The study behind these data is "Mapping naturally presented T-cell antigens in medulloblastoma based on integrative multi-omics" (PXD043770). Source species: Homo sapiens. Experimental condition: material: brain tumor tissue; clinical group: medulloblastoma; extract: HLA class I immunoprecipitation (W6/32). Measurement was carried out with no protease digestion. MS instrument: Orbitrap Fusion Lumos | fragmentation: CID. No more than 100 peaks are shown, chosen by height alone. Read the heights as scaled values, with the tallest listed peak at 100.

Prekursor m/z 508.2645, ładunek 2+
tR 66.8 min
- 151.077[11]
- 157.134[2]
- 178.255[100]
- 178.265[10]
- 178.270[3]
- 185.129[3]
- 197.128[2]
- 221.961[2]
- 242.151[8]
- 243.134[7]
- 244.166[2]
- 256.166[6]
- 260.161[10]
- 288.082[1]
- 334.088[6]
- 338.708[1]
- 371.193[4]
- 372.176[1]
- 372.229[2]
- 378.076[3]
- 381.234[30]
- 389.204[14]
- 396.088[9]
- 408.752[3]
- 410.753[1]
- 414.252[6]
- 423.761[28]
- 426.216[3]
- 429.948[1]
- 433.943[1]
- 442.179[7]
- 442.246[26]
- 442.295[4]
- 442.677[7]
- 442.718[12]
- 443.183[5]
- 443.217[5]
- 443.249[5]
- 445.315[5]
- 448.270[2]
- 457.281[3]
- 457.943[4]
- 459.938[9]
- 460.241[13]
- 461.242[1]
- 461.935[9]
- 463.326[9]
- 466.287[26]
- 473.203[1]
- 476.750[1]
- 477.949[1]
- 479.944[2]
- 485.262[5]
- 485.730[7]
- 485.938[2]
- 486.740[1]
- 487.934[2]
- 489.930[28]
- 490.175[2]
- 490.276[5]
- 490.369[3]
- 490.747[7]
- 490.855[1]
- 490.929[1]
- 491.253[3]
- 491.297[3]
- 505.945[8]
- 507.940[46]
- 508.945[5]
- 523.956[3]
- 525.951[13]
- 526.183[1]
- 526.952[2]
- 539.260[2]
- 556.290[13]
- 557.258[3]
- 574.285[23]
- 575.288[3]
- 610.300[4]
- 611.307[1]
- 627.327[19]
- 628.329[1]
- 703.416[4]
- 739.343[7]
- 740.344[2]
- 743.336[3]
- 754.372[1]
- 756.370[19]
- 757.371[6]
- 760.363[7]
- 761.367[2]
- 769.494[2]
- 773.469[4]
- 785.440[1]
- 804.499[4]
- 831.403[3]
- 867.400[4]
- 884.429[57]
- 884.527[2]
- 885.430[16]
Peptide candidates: {"ALAWNAEQL": "99%"}
Modifications: none | Molecular formula: C46H70N12O14 | Theoretical neutral mass: 1014.5134 Da | Error: +1.0 ppm | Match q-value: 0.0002 | Organism: Homo sapiens | Precursor neutral mass: 1014.514 Da
What each peak is: a2 at 157.134, b2 at 185.129, y2-H2O at 242.151, y2-NH3 at 243.134, b3 at 256.166, y2 at 260.161, y3-H2O at 371.193, y3-NH3 at 372.176, y3 at 389.204, a4 at 414.252, b4 at 442.246, y4 at 460.241, y4 13C at 461.242, b5-NH3 at 539.260, b5 at 556.290, y5-NH3 at 557.258, y5 at 574.285, y5 13C at 575.288, b6-NH3 at 610.300, b6-NH3 13C at 611.307, b6 at 627.327, b6 13C at 628.329, b7-NH3 at 739.343, b7-NH3 13C at 740.344, y6-NH3 at 743.336, b7 at 756.370, b7 13C at 757.371, y6 at 760.363, y6 13C at 761.367, y7 at 831.403, b8-NH3 at 867.400, b8 at 884.429, b8 13C at 885.430